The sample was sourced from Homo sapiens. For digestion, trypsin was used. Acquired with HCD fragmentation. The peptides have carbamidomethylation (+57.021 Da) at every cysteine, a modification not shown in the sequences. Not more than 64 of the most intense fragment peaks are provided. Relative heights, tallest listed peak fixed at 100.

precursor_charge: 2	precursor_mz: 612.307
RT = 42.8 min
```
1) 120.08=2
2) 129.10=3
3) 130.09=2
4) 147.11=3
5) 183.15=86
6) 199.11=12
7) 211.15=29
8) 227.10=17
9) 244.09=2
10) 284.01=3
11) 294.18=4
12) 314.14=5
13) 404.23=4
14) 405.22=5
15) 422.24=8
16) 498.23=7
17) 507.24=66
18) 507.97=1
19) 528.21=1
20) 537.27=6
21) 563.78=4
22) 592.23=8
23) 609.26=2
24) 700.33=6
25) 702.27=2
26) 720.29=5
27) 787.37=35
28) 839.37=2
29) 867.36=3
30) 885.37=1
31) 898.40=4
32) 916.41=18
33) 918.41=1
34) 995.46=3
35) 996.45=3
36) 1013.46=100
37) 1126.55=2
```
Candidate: PLPESYDQFK - firm, 99%
Mods: none; Organism: Homo sapiens; Observed mass: 1222.599 Da
Identified fragments: 147.11 y1, 294.18 y2, 422.24 y3, 537.27 y4, 700.33 y5, 787.37 y6, 916.41 y7, 1013.46 y8, 507.24 y8²⁺, 1126.55 y9, 563.78 y9²⁺, 211.15 b2, 129.10 y1-H2O, 130.09 y1-NH3, 404.23 y3-H2O, 405.22 y3-NH3, 898.40 y7-H2O, 995.46 y8-H2O, 498.23 y8-H2O²⁺, 183.15 a2, 199.11 int. PE-CO, 227.10 int. PE, 244.09 int. DQ, 314.14 int. PES, 592.23 int. PESYD, 720.29 int. PESYDQ, 120.08 immonium F